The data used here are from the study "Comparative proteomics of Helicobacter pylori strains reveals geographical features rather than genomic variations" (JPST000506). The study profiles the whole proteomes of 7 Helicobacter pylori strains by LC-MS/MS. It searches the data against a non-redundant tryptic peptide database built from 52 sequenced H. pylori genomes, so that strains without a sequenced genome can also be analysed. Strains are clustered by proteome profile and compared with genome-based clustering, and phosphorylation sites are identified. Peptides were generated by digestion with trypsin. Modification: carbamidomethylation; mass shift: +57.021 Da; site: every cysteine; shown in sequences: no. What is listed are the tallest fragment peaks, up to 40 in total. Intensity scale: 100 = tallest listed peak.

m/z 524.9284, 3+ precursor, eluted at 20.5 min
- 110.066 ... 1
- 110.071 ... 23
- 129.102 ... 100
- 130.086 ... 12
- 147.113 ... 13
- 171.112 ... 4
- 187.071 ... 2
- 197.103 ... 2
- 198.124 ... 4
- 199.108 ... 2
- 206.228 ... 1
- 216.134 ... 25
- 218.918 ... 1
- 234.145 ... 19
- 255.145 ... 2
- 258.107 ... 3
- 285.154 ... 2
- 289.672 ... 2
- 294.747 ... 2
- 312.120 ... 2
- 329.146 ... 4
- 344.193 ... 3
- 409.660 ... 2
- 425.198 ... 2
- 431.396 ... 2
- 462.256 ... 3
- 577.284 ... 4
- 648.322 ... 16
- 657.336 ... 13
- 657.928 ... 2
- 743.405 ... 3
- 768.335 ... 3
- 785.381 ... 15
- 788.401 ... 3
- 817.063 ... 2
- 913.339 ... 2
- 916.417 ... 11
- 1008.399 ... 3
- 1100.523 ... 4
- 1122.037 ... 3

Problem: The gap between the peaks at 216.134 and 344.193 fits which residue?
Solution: Observed difference: 128.059. Matching residue: glutamine (Q). Residue mass: 128.059.

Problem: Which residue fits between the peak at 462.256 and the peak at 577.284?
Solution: The residue matching the gap of 115.028 is aspartate (D), residue mass 115.027.

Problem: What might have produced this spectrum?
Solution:
1. SKQEALMHADEVSK (prob. 99%)

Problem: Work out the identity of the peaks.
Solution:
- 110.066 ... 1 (unknown)
- 110.071 ... 23 (immonium H)
- 129.102 ... 100 (y1-H2O)
- 130.086 ... 12 (y1-NH3)
- 147.113 ... 13 (y1)
- 171.112 ... 4 (unknown)
- 187.071 ... 2 (internal AD)
- 197.103 ... 2 (unknown)
- 198.124 ... 4 (b2-H2O)
- 199.108 ... 2 (b2-NH3)
- 206.228 ... 1 (unknown)
- 216.134 ... 25 (b2)
- 218.918 ... 1 (unknown)
- 234.145 ... 19 (y2)
- 255.145 ... 2 (unknown)
- 258.107 ... 3 (internal QE)
- 285.154 ... 2 (unknown)
- 289.672 ... 2 (unknown)
- 294.747 ... 2 (unknown)
- 312.120 ... 2 (unknown)
- 329.146 ... 4 (internal QEA)
- 344.193 ... 3 (b3)
- 409.660 ... 2 (unknown)
- 425.198 ... 2 (unknown)
- 431.396 ... 2 (unknown)
- 462.256 ... 3 (y4)
- 577.284 ... 4 (y5)
- 648.322 ... 16 (y6)
- 657.336 ... 13 (unknown)
- 657.928 ... 2 (unknown)
- 743.405 ... 3 (unknown)
- 768.335 ... 3 (unknown)
- 785.381 ... 15 (y7)
- 788.401 ... 3 (b7)
- 817.063 ... 2 (unknown)
- 913.339 ... 2 (unknown)
- 916.417 ... 11 (y8)
- 1008.399 ... 3 (unknown)
- 1100.523 ... 4 (unknown)
- 1122.037 ... 3 (unknown)

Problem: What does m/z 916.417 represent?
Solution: Assignment for m/z 916.417: y8, i.e. the last 8 residues (MHADEVSK), charge 1+.

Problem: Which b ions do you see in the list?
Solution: b2, b3 and b7.

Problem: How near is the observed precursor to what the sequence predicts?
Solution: Compared with the calculated m/z (524.9277), the error amounts to +1.3 ppm.